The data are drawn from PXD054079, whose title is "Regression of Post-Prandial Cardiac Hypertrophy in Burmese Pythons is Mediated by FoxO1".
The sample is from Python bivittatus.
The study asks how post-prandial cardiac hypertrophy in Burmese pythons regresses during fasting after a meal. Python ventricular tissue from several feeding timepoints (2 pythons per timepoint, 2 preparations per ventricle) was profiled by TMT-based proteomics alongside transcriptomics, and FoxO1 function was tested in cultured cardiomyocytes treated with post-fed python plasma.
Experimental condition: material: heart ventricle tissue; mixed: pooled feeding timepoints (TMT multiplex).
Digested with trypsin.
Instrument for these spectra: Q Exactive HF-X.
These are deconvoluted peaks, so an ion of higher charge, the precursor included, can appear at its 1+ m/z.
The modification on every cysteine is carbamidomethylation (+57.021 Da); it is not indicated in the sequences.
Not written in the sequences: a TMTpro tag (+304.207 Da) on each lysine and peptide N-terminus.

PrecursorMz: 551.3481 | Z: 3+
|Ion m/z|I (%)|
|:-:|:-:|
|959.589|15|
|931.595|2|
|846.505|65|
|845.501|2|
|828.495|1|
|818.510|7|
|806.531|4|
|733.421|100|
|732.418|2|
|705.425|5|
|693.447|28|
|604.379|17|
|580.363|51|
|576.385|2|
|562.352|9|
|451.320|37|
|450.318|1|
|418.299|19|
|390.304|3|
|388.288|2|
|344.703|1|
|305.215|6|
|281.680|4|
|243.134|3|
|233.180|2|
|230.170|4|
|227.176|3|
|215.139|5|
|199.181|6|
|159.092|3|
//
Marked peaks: 159.092 imm W | 199.181 internal-LL-CO | 215.139 internal-EL-CO | 227.176 internal-LL | 243.134 internal-EL | 281.680 y2-H2O++ | 305.215 intact tag | 390.304 a1+ | 418.299 b1+ | 451.320 y1+ | 562.352 y2-H2O+ | 576.385 a2+ | 580.363 y2+ | 604.379 b2+ | 693.447 y3+ | 705.425 a3+ | 733.421 b3+ | 806.531 y4+ | 818.510 a4+ | 828.495 b4-H2O+ | 846.505 b4+ | 931.595 a5+ | 959.589 b5+
Suggested sequence: LWELLLEK (very strong)
Modifications: only the fixed ones; Formula: C67[13C]14H132N12[15N]4O19; Calculated mass: 1651.0206 Da; Precursor error: +1.1 ppm